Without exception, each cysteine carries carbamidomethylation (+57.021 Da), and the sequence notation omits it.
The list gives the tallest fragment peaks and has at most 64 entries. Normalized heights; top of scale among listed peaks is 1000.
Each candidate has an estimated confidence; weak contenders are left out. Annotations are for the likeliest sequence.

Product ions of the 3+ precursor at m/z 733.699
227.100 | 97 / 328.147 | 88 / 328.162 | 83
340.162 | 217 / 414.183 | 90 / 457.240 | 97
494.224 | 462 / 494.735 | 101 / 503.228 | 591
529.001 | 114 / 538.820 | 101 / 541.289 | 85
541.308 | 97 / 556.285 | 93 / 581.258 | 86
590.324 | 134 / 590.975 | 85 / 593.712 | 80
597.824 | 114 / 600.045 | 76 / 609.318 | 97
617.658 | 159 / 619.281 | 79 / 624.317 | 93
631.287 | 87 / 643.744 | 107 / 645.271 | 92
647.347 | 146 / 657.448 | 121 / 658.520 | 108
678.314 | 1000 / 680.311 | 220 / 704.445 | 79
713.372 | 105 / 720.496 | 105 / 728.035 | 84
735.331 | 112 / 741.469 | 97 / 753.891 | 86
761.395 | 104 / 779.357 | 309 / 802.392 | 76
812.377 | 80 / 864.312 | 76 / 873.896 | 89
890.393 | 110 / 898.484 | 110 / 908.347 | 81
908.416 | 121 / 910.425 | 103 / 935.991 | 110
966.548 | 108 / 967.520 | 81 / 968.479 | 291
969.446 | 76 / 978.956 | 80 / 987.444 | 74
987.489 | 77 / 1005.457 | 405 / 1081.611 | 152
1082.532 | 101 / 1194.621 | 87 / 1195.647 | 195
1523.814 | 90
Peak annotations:
581.258: y5
678.314: y6
779.357: y7
908.416: y8
1005.457: y9
503.228: y9^2
704.445: b7
966.548: b9
1194.621: b11
597.824: b11^2
761.395: b14^2
890.393: y8-H2O
987.444: y9-H2O
494.224: y9-H2O^2
728.035: precursor-NH3^3
227.100: int. PE
328.147: int. PET
Best candidate: LLGVAHLFDLDPETPAN(+0.98)GYR
Match probability: 80%
Measured neutral mass: 2198.075 Da

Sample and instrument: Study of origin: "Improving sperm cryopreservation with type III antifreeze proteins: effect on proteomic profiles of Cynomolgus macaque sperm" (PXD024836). Experimental condition: organism: Macaca fascicularis; material: sperm. Cleaved with trypsin. Instrument for these spectra: timsTOF Pro.